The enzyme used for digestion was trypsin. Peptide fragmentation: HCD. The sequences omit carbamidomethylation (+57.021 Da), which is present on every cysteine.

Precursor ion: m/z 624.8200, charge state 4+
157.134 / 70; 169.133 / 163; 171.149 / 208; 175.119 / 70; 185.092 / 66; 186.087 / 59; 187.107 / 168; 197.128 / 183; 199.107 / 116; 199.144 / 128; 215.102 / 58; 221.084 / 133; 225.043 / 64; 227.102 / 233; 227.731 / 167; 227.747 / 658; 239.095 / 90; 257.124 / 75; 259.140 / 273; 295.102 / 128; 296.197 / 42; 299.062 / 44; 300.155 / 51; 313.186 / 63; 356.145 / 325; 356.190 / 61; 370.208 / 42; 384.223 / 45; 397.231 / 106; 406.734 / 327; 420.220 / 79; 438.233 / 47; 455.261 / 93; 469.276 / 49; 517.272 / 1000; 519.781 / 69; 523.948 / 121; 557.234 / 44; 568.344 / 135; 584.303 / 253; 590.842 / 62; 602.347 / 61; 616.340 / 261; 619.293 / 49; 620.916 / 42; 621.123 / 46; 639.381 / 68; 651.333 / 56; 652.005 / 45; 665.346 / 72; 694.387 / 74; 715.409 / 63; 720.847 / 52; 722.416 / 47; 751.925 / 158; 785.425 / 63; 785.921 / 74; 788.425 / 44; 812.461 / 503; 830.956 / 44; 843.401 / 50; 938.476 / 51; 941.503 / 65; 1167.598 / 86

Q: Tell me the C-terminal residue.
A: Arginine, symbol R.

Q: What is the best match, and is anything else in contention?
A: VVNAAIATASSASGEPEEPVVPSASR (confidence 99%)

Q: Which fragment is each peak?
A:
y(1) +R	175.12
y(4) +SAS	420.22
y(5) +P	517.27
y(5)^2	259.14
y(6) +V	616.34
y(7) +V	715.41
y(8) +P	812.46
y(8)^2	406.73
y(9) +E	941.50
y(11) +PE	1167.60
y(11)^2	584.30
y(14)^2 +SGE	720.85
y(17)^2 +SSA	843.40
b(2) +VV	199.14
b(3) +N	313.19
b(4) +A	384.22
b(5) +A	455.26
b(6) +I	568.34
b(7) +A	639.38
b(5)-17	438.23
b(8)-18	722.42
a(2)	171.15
int(PV-28)	169.13
int(PS)	185.09
int(NA)	186.09
int(PV)	197.13
int(EP-28)	199.11
int(EP)	227.10
int(NAA)	257.12
int(PVV)	296.20
int(EPE)	356.15
int(VNAA)	356.19
int(NAAI)	370.21
int(PEEPVV)	651.33

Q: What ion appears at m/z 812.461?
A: The identity of the m/z 812.461 peak is y(8): the last 8 residues (PVVPSASR), charge 1+.